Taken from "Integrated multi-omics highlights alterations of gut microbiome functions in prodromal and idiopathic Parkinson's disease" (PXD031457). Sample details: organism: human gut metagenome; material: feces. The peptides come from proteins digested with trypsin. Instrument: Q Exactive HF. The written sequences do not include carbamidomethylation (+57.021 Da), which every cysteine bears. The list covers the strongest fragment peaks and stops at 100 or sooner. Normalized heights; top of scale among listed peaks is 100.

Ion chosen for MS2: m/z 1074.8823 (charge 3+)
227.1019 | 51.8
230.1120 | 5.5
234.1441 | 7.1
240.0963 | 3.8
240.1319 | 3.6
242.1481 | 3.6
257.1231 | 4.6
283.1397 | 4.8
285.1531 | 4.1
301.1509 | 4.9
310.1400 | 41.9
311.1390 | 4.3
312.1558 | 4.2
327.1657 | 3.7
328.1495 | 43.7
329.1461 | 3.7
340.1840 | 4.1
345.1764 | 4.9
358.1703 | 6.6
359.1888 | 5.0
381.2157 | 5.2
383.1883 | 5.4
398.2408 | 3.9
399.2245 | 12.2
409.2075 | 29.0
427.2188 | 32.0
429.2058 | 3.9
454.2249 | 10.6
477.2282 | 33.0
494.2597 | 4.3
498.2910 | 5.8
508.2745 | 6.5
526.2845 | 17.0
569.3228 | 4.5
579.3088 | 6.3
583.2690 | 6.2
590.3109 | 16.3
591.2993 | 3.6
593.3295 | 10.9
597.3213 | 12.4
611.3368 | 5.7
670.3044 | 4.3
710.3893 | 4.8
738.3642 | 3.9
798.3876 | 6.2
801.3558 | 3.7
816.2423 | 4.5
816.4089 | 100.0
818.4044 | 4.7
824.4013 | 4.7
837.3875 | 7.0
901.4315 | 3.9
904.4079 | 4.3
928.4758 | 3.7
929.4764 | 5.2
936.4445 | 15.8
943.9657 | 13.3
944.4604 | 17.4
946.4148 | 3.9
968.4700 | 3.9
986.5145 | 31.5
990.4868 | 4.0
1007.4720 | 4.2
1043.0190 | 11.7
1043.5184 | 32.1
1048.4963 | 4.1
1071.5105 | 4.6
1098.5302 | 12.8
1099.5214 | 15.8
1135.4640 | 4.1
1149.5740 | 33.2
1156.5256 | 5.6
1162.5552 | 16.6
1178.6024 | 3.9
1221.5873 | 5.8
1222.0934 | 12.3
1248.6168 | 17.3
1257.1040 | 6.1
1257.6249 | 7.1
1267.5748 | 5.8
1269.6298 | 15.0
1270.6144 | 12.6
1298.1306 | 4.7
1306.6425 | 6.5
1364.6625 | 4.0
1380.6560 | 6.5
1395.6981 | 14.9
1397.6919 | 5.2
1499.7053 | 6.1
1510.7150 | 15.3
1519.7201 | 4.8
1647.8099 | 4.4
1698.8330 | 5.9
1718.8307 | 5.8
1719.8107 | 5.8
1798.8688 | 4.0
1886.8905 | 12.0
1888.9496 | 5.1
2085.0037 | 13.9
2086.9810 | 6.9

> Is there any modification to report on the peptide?
The answer is no.

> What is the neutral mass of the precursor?
It is 3221.625 Da, since (m/z − 1.00728) × 3 gives that value.

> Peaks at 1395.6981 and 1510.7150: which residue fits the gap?
The interval measures 115.0169 and matches aspartate (D), residue mass 115.0269.

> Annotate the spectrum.
ion	m/z
y2 +SK	234.1441
y4 +NE	477.2282
y5 +I	590.3109
y7 +PE	816.4089
y8 +L	929.4764
y9 +G	986.5145
y10 +Y	1149.5740
y12 +FV	1395.6981
y13 +D	1510.7150
y14 +H	1647.8099
y14 2+	824.4013
y15 +A	1718.8307
y17 2+ +PA	943.9657
y19 +PT	2085.0037
y19 2+	1043.0190
y22 2+ +TQQ	1221.5873
y23 2+ +A	1257.1040
y24 2+ +V	1306.6425
b6	611.3368
y3-H2O	345.1764
y4-H2O 2+	230.1120
y7-H2O	798.3876
y20-NH3 2+	1098.5302
y21-NH3 2+	1162.5552
y23-NH3 2+	1248.6168
y24-NH3 2+	1298.1306
y26-H2O 2+	1397.6919
b5-H2O	494.2597
b6-H2O	593.3295
int(PAA)	240.1319
int(ATQ-H2O)	283.1397
int(ATQ)	301.1509
int(PET-H2O)	310.1400
int(QPT)	327.1657
int(PET)	328.1495
int(LPE)	340.1840
int(TQQ)	358.1703
int(PETV)	427.2188
int(ATQQ)	429.2058
int(PEIN)	454.2249
int(PETVV)	526.2845
int(PEINE)	583.2690
int(PETVVA)	597.3213
int(PEINES)	670.3044
y17 2+ iso1	944.4604
y22 2+ iso1	1222.0934

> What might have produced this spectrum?
  LAPETVVATQQPTPAAHDFVYGLPEINESK: confident, 99%

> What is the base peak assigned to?
The signal at m/z 816.4089 is annotated y7: the last 7 residues (PEINESK), charge 1+.

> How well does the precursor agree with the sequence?
Against the calculated m/z of 1074.8821, the error is +0.2 ppm.

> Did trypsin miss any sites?
No, none.